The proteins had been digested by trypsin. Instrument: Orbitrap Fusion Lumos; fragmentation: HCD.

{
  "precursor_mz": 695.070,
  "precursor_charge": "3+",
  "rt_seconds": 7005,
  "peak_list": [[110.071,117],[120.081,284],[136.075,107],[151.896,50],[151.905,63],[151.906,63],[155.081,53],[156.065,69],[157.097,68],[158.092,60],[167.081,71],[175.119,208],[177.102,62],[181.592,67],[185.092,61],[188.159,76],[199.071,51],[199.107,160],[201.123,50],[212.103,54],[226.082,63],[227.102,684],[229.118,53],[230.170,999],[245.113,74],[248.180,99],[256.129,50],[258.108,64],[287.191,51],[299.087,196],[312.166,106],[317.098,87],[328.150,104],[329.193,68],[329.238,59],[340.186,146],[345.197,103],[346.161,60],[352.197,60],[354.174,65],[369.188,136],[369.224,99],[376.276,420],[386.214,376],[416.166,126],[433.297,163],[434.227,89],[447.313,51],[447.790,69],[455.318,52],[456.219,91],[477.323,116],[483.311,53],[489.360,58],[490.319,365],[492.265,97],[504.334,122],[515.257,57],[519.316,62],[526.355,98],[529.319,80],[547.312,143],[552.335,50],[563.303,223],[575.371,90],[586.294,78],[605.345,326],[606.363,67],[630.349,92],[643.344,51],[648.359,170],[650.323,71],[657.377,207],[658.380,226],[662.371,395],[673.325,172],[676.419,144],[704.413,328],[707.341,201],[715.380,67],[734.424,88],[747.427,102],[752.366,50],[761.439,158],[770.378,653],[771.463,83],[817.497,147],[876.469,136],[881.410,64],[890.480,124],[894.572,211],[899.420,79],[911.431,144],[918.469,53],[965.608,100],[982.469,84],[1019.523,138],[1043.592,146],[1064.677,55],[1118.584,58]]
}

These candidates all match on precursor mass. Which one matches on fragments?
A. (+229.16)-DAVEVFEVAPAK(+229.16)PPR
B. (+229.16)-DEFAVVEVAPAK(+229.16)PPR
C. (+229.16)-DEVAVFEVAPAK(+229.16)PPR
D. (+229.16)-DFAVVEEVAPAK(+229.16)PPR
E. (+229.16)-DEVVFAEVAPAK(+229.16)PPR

Answer: D
Match counts for b and y ions: 11 for A, 11 for B, 11 for C, 15 for D and 11 for E.

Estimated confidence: 99%
Ion assignments: immonium F 120.081 | y1-NH3 158.092 | y1 175.119 | intact tag 230.170 | b1 345.197 | y3-NH3 352.197 | y3 369.224 | y6++ 447.790 | y7++ 483.311 | b2 492.265 | b3 563.303 | b4 662.371 | b5 761.439 | b6 890.480 | y6 894.572 | y7 965.608 | b7 1019.523 | y8 1064.677 | b8 1118.584